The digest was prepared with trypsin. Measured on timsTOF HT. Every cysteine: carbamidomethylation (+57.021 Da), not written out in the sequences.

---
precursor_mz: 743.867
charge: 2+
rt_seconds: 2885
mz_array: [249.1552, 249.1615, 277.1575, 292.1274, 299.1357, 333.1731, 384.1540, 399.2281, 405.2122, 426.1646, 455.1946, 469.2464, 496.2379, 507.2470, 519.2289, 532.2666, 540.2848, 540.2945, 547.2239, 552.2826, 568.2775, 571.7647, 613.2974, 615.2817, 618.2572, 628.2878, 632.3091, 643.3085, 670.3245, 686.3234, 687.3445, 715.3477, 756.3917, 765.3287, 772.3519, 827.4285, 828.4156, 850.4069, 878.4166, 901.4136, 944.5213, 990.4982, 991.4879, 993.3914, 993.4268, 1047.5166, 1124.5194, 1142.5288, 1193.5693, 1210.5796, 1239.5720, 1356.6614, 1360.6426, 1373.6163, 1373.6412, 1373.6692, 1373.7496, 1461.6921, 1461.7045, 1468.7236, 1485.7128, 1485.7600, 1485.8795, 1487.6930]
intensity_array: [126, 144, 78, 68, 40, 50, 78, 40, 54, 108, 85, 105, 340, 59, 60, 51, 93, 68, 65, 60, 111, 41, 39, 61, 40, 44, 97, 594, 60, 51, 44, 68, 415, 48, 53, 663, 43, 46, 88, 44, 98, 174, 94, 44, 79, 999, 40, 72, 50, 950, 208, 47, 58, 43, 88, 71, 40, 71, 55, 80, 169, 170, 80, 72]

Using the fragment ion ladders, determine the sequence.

The precursor's neutral mass is 1485.719 Da, given m/z 743.867 and charge 2+.

From the C-terminus, the y series, with water plus one proton (19.018) as its origin:
y? 333.1731: +314.1553 = maybe K + W, or Q + W; order not shown
y? 496.2379: +163.0648 = Y
y? 643.3085: +147.0706 = F
y? 756.3917: +113.0832 = L/I
y? 827.4285: +71.0368 = A
y? 990.4982: +163.0697 = Y
y? 1047.5166: +57.0184 = G
y? 1210.5796: +163.0630 = Y
y? 1373.6412: +163.0616 = Y
The gap from the last y ion to the whole peptide (MH+) is 113.09, which corresponds to L/I

b ions in order from the N-terminus, measured from a proton (1.007):
b2 277.1575: +276.1502 = maybe L/I + Y; order not shown
b? 991.4879: +714.3304 = an unassigned stretch

The steps fix LYYGYALFY[314.1553], where a mass stands for residues that they leave open. I and L are not distinguished.

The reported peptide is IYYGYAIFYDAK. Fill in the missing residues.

314.1553 = DAK (calculated 314.159)
Whole peptide: calculated 1485.718 Da, measured 1485.719.

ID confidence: very high
Peak annotations: 249.1615 a2 | 277.1575 b2 | 292.1274 int(GYA) | 333.1731 y3 | 384.1540 int(YYG) | 405.2122 y7-H2O 2+ | 426.1646 int(FYD) | 455.1946 int(YGYA) | 496.2379 y4 | 643.3085 y5 | 756.3917 y6 | 827.4285 y7 | 990.4982 y8 | 991.4879 b8 | 1047.5166 y9 | 1210.5796 y10 | 1373.6412 y11